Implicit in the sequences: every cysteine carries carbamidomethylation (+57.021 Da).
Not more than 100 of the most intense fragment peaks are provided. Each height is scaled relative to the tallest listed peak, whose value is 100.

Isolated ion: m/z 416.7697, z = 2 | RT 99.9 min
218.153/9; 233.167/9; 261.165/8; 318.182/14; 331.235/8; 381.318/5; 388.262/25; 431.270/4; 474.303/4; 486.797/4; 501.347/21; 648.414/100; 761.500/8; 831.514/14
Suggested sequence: ALFLGLAK - 0.99
Mods: none
Elemental formula: C41H69N9O9
Calculated monoisotopic mass: 831.5218 Da
Explained intensity: 82%
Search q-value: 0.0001
Protein: Small ribosomal subunit protein uS5m (mrps5.L, A0A1L8G7F0)
Location: 318-325
Measured neutral mass: 831.525 Da
Residues the ladder does not order: A7-K8
Marked peaks: 218.153 = y2 | 331.235 = y3 | 388.262 = y4 | 501.347 = y5 | 648.414 = y6 | 761.500 = y7 | 233.167 = int(LF-CO) | 261.165 = int(LF) | 431.270 = int(LFLG)

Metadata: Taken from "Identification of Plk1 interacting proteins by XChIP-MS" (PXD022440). Biological source: Xenopus laevis. Sample details: material: chromatin immunoprecipitate from sperm nuclei replicated in egg extract; extract: formaldehyde cross-linked chromatin immunoprecipitation, in-gel tryptic digest. The peptides result from digestion with trypsin. Note that the instrument was TripleTOF 4600.